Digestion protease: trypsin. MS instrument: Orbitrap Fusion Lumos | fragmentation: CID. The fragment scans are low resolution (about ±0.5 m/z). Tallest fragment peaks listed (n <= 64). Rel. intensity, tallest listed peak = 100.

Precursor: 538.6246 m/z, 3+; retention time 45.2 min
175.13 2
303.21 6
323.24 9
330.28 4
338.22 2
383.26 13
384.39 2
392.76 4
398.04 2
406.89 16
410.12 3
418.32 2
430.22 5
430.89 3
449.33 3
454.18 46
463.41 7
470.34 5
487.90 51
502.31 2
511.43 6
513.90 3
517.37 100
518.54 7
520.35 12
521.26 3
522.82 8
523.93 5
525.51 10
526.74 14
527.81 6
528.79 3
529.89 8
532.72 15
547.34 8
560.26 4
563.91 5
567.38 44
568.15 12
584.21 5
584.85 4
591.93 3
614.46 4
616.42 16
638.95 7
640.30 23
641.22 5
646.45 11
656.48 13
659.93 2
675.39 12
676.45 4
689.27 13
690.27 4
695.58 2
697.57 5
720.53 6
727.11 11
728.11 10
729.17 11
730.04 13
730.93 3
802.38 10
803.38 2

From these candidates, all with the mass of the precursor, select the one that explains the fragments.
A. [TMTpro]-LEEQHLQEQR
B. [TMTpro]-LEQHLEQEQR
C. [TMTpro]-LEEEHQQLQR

The peptide is [TMTpro]-LEQHLEQEQR (B).

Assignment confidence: secure, 99%
Assigned peaks:
175.13 y1
303.21 y2
560.26 y4
689.27 y5
802.38 y6
470.34 y7++
418.32 b1
547.34 b2
675.39 b3
406.89 b4++
463.41 b5++
591.93 b7++
656.48 b8++
720.53 b9++
454.18 b5-H2O++
532.72 precursor-H2O+++
676.45 b3 iso1
690.27 y5 iso1
803.38 y6 iso1